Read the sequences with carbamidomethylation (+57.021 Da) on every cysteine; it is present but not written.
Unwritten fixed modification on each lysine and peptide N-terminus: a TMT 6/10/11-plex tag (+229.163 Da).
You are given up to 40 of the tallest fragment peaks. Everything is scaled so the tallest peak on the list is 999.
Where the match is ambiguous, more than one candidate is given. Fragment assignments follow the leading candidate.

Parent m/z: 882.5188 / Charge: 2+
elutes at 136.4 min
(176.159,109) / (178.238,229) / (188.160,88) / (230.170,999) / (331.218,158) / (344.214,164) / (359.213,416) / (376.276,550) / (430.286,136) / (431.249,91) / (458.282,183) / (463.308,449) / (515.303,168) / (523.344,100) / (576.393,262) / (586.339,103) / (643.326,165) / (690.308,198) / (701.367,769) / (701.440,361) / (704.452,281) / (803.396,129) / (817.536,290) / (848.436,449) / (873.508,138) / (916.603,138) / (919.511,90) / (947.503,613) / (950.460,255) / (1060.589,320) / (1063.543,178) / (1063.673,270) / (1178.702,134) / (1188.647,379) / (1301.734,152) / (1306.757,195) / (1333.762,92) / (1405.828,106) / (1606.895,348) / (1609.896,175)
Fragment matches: 376.276 = y1, 463.308 = y2, 576.393 = y3, 704.452 = y4, 817.536 = y5, 916.603 = y6, 1063.673 = y7, 1178.702 = y8, 1306.757 = y10, 1405.828 = y11, 359.213 = b1, 458.282 = b2, 515.303 = b3, 586.339 = b4, 701.367 = b5, 848.436 = b6, 947.503 = b7, 1060.589 = b8, 1188.647 = b9, 1301.734 = b10, 331.218 = a1, 430.286 = a2, 919.511 = a7, 873.508 = precursor-H2O^2+, 230.170 = cleaved tag
Sequences that fit:
1) EVGADFVLQISK (confidence 0.99)
Modified residues: only the fixed ones
Theoretical neutral mass: 1763.0235 Da
Error: -0.2 ppm
Matched intensity: 74%
Cleavages seen: 11 of 11
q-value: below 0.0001
Protein: Sorbitol dehydrogenase (SORD, A0ABI8A7R5)
Position in protein: 214-225
Protein's organism: Felis catus

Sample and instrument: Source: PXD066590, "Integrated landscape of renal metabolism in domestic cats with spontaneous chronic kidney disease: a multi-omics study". The sample comes from Felis catus. Recorded for this sample: material: kidney medulla. Digestion was done with trypsin. Measurements were performed with Orbitrap Fusion Lumos as the instrument.